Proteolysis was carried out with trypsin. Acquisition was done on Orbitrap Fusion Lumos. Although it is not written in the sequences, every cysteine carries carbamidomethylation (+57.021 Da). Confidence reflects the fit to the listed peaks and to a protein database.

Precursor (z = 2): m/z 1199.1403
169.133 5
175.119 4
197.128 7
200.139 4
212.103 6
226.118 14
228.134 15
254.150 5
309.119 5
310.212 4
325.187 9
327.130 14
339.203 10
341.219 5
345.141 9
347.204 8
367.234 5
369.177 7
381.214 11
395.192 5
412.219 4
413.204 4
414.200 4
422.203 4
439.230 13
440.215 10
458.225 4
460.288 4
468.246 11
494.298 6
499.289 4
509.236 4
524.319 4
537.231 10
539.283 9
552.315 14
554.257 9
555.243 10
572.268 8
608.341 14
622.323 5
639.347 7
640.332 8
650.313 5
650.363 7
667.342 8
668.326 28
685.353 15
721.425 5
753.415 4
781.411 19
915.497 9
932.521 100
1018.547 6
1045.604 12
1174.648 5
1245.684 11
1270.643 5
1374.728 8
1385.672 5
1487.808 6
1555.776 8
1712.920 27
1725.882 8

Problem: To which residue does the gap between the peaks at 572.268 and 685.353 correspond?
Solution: Observed difference: 113.085. Matching residue: leucine or isoleucine (L/I). Residue mass: 113.084.

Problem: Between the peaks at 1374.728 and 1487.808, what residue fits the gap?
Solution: Gap 113.080: leucine or isoleucine (L/I), residue mass 113.084.

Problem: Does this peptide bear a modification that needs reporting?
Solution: No modification to report.

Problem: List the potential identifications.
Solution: {"ADGTINLPQLEAEIPNINISFK": 0.99}

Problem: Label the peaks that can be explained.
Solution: 200.14 = internal IN-CO; 212.10 = internal PN; 226.12 = internal PQ; 228.13 = internal IN; 325.19 = internal NLP; 327.13 = b4-H2O; 339.20 = internal LPQ; 341.22 = internal INL; 345.14 = b4; 381.21 = y3; 439.23 = internal PNIN; 440.22 = b5-H2O; 458.23 = b5; 468.25 = internal PQLE; 494.30 = y4; 539.28 = internal PQLEA; 552.32 = internal PNINI; 554.26 = b6-H2O; 555.24 = b6-NH3; 572.27 = b6; 608.34 = y5; 639.35 = internal PNINIS; 667.34 = b7-H2O; 668.33 = b7-NH3; 685.35 = b7; 721.43 = y6; 915.50 = y8-NH3; 932.52 = y8; 1045.60 = y9; 1174.65 = y10; 1245.68 = y11; 1374.73 = y12; 1487.81 = y13; 1712.92 = y15
Likely co-fragmented peptide: FTLPVIGLGIDASALYDFREAK (2+, m/z 1198.64): 650.36 = y5; 1270.64 = y11; 1385.67 = y12; 1555.78 = y14; 1725.88 = y16